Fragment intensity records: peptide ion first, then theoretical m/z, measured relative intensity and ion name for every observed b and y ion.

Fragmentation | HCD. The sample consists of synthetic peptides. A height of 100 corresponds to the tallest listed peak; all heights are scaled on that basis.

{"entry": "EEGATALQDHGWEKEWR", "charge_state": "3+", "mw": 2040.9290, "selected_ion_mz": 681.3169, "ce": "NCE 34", "ions": [[175.1190, 49, "y1"], [259.0925, 19, "b2"], [316.1139, 12, "b3"], [361.1983, 83, "y2"], [490.2408, 21, "y3"], [495.7432, 8, "y7++"], [564.2727, 87, "y8++"], [618.3358, 40, "y4"], [621.7861, 23, "y9++"], [685.8154, 39, "y10++"], [742.3575, 69, "y11++"], [747.3784, 39, "y5"], [777.8760, 79, "y12++"], [828.3999, 76, "y13++"], [863.9185, 12, "y14++"], [892.4291, 51, "y15++"], [933.4577, 34, "y6"], [990.4792, 100, "y7"], [1127.5381, 61, "y8"], [1242.5651, 30, "y9"], [1295.5651, 5, "b12"], [1370.6237, 12, "y10"], [1483.7076, 6, "y11"]]}

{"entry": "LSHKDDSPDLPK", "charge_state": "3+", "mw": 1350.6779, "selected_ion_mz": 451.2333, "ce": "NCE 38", "ions": [[147.1128, 25, "y1"], [201.1234, 7, "b2"], [244.1656, 100, "y2"], [285.1683, 10, "y5++"], [338.1823, 5, "b3"], [348.6692, 1, "b6++"], [357.2496, 16, "y3"], [392.1852, 2, "b7++"], [440.7116, 2, "b8++"], [466.2773, 2, "b4"], [472.2766, 9, "y4"], [498.2251, 5, "b9++"], [507.7588, 1, "y9++"], [569.3293, 15, "y5"], [576.2882, 3, "y10++"], [581.3042, 4, "b5"], [619.8042, 2, "y11++"], [656.3614, 5, "y6"], [696.3311, 3, "b6"], [783.3632, 4, "b7"], [880.4159, 2, "b8"], [886.4153, 5, "y8"], [995.4429, 4, "b9"], [1014.5102, 5, "y9"]]}

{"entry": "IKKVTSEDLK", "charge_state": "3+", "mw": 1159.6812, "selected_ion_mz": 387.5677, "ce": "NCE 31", "ions": [[147.1128, 89, "y1"], [242.1863, 21, "b2"], [260.1969, 100, "y2"], [296.1529, 2, "y5++"], [329.2183, 3, "b6++"], [346.6767, 1, "y6++"], [370.2813, 3, "b3"], [375.2238, 13, "y3"], [393.7396, 3, "b7++"], [451.2531, 21, "b8++"], [460.2584, 13, "y8++"], [469.3497, 4, "b4"], [504.2664, 8, "y4"], [507.7951, 1, "b9++"], [524.3058, 38, "y9++"], [570.3973, 1, "b5"], [591.2985, 20, "y5"], [692.3461, 20, "y6"], [791.4146, 27, "y7"], [901.4989, 8, "b8"], [919.5095, 12, "y8"]]}

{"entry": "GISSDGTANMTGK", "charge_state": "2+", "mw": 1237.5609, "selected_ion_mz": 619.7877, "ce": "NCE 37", "ions": [[147.1128, 18, "y1"], [171.1128, 100, "b2"], [204.1343, 56, "y2"], [258.1448, 29, "b3"], [305.1819, 87, "y3"], [436.2224, 54, "y4"], [550.2654, 61, "y5"], [621.3025, 61, "y6"], [722.3502, 29, "y7"], [779.3716, 92, "y8"], [894.3986, 62, "y9"], [981.4306, 37, "y10"], [1068.4626, 63, "y11"]]}

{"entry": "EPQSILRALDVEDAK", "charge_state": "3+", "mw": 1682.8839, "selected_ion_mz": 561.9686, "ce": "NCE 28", "ions": [[147.1128, 6, "y1"], [218.1499, 27, "y2"], [333.1768, 5, "y3"], [462.2195, 6, "y4"], [508.7722, 28, "y9++"], [561.2878, 23, "y5"], [562.3090, 14, "b10++"], [565.3142, 97, "y10++"], [621.8563, 35, "y11++"], [665.3723, 100, "y12++"], [676.3148, 34, "y6"], [729.4016, 31, "y13++"], [789.3989, 5, "y7"], [860.4360, 6, "y8"]]}

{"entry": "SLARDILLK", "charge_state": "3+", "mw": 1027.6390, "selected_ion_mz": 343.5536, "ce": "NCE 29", "ions": [[147.1128, 65, "y1"], [201.1234, 15, "b2"], [214.6344, 6, "b4++"], [260.1969, 28, "y2"], [272.1479, 2, "b5++"], [373.2809, 7, "y3"], [379.2502, 3, "y6++"], [414.7687, 100, "y7++"], [428.2616, 10, "b4"], [471.3108, 18, "y8++"], [486.3650, 4, "y4"], [543.2885, 9, "b5"], [601.3920, 2, "y5"], [656.3726, 6, "b6"], [769.4567, 2, "b7"]]}

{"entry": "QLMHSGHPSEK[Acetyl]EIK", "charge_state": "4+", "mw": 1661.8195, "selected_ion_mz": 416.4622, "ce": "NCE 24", "ions": [[147.1128, 24, "y1"], [242.1499, 1, "b2"], [260.1969, 29, "y2"], [280.1761, 2, "y4++"], [389.2395, 8, "y3"], [430.8861, 15, "y11+++"], [436.7398, 100, "y7++"], [474.5663, 27, "y12+++"], [505.2693, 2, "y8++"], [512.2609, 10, "y13+++"], [552.7482, 42, "b10++"], [559.3450, 11, "y4"], [577.2960, 19, "y10++"], [645.8255, 9, "y11++"], [688.3876, 11, "y5"], [702.3223, 1, "b12++"], [775.4196, 13, "y6"], [872.4724, 17, "y7"], [1104.4891, 2, "b10"]]}

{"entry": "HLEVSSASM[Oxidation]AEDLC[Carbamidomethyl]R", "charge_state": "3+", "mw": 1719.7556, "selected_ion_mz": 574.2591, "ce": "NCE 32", "ions": [[175.1190, 14, "y1"], [251.1503, 24, "b2"], [335.1496, 14, "y2"], [362.6848, 2, "b7++"], [380.1928, 11, "b3"], [406.2009, 6, "b8++"], [448.2337, 30, "y3"], [455.6915, 6, "y7++"], [479.2613, 18, "b4"], [499.2075, 3, "y8++"], [515.2371, 2, "b10++"], [563.2606, 53, "y4"], [566.2933, 14, "b5"], [653.3253, 15, "b6"], [692.3032, 67, "y5"], [724.3624, 31, "b7"], [763.3403, 100, "y6"], [811.3945, 15, "b8"], [910.3757, 11, "y7"], [958.4299, 3, "b9"], [997.4077, 8, "y8"], [1029.4669, 2, "b10"]]}

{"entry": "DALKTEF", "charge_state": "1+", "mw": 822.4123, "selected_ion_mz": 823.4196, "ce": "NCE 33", "ions": [[166.0863, 23, "y1"], [187.0713, 70, "b2"], [300.1554, 58, "b3"], [428.2504, 31, "b4"], [524.2715, 97, "y4"], [529.2980, 100, "b5"], [637.3555, 25, "y5"], [658.3406, 45, "b6"], [708.3926, 9, "y6"]]}

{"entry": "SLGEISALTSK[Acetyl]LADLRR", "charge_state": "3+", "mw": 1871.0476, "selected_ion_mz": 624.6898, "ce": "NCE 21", "ions": [[201.1234, 13, "b2"], [258.1448, 2, "b3"], [387.1874, 5, "b4"], [500.2715, 3, "b5"], [551.3224, 2, "y9++"], [607.8644, 3, "y10++"], [643.3830, 5, "y11++"], [686.8990, 25, "y12++"], [743.4523, 21, "y6"], [807.9623, 5, "y14++"], [836.4730, 100, "y15++"]]}